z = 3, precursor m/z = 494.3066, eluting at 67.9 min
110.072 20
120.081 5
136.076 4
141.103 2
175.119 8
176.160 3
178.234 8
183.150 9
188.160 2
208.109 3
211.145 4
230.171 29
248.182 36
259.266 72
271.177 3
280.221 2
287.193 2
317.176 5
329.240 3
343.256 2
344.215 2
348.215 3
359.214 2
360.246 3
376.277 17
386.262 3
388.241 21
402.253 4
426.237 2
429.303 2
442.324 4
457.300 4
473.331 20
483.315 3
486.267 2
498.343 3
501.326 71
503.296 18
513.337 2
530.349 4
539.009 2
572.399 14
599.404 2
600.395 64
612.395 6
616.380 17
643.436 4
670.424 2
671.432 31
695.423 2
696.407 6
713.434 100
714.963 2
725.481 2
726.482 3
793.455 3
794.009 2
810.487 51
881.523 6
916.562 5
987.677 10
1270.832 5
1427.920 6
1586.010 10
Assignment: [+229.1629]-GTLVAPPLTNLR (almost certain, 99%)
Chemical formula: C64[13C]4H118N17[15N]O18
Calculated monoisotopic mass: 1479.8976 Da
Error: +0.2 ppm
Bonds covered: 9 of 11
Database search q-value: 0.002
Observed mass: 1479.898 Da
Termini: one end was not made by the enzyme
Peak annotations:
110.072 20 ?
120.081 5 ?
136.076 4 ?
141.103 2 ?
175.119 8 y1
176.160 3 ?
178.234 8 ?
183.150 9 PL-CO internal
188.160 2 ?
208.109 3 ?
211.145 4 PL internal
230.171 29 whole tag
248.182 36 ?
259.266 72 ?
271.177 3 y2-NH3
280.221 2 ?
287.193 2 b1
317.176 5 ?
329.240 3 ?
343.256 2 ?
344.215 2 ?
348.215 3 y6-H2O++
359.214 2 ?
360.246 3 a2
376.277 17 ?
386.262 3 ?
388.241 21 b2
402.253 4 ?
426.237 2 PLTN internal
429.303 2 ?
442.324 4 ?
457.300 4 ?
473.331 20 a3
483.315 3 b3-H2O
486.267 2 y4-NH3
498.343 3 ?
501.326 71 b3
503.296 18 y4
513.337 2 ?
530.349 4 ?
539.009 2 ?
572.399 14 a4
599.404 2 ?
600.395 64 b4
612.395 6 ?
616.380 17 y5
643.436 4 a5
670.424 2 ?
671.432 31 b5
695.423 2 y6-H2O
696.407 6 y6-NH3
713.434 100 y6
714.963 2 ?
725.481 2 ?
726.482 3 ?
793.455 3 y7-NH3
794.009 2 ?
810.487 51 y7
881.523 6 y8
916.562 5 ?
987.677 10 ?
1270.832 5 ?
1427.920 6 ?
1586.010 10 ?

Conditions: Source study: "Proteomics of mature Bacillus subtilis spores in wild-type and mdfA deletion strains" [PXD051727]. The sample material stems from Bacillus subtilis PY79. Sample conditions: strain: PY79; material: mature spores; extract: high pH reversed-phase peptide fraction; fraction: 7. Proteins were proteolysed with trypsin. For these measurements the instrument was Orbitrap Fusion.